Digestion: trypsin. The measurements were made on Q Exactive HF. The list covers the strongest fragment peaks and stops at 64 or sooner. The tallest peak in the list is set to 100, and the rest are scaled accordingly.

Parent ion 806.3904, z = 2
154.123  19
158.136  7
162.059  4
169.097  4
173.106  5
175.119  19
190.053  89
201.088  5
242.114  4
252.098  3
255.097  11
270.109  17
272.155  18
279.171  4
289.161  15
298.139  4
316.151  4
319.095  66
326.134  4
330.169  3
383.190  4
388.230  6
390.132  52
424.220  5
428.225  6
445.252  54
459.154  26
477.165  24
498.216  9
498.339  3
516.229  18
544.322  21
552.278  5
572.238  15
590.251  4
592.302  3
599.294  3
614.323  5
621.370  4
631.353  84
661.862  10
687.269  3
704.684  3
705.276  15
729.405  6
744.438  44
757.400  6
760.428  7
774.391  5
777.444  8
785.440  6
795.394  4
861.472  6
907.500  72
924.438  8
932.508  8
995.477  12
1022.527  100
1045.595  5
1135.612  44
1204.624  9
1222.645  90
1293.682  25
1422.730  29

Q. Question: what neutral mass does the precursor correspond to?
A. Neutral mass = 2 × (m/z − 1.00728) = 1610.766 Da.

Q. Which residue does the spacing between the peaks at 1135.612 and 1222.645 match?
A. The gap amounts to 87.033; the matching residue is serine (S) at residue mass 87.032.

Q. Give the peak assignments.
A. a1 162.059, y1 175.119, b1 190.053, int. EA 201.088, b2-CH4SO 255.097, y2 289.161, int. SLD-H2O 298.139, int. SLD 316.151, b2 319.095, b3-CH4SO 326.134, y3 388.230, b3 390.132, y4-NH3 428.225, y4 445.252, b4-H2O 459.154, b4 477.165, y5 544.322, b5-H2O 572.238, b5 590.251, y6-NH3 614.323, y6 631.353, b6-H2O 687.269, b6 705.276, y7 744.438, parent-CH4SO(2+) 774.391, y8 907.500, y9 1022.527, y10 1135.612, y11-H2O 1204.624, y11 1222.645, y12 1293.682, y13 1422.730

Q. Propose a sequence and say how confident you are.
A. (+42.01)-M(+15.99)EASLDYISVGVNR, 0.99

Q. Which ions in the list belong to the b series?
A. b1, b2, b3, b4, b5 and b6.

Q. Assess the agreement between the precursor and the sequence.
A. Taking 806.3878 as the calculated m/z, the error equals +3.2 ppm.